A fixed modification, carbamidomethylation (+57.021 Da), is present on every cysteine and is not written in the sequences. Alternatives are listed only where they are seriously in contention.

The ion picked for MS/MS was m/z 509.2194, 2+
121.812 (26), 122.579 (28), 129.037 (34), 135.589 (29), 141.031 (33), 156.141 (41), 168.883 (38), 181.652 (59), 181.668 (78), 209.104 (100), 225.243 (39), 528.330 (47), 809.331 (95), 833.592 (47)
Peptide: AHMEEDTGK (0.60) or anything else (0.40)
Observed mass: 1016.424 Da
Peak annotations: 209.10: b2, 809.33: y7

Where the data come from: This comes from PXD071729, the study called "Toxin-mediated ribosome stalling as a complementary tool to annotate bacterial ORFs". This sample is of Mycobacterium tuberculosis H37Rv origin. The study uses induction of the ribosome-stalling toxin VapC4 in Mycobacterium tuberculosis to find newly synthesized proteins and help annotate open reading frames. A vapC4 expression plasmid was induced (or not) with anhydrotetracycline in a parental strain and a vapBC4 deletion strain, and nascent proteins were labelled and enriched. Enzyme used for proteolysis: trypsin. Instrument: Orbitrap Eclipse.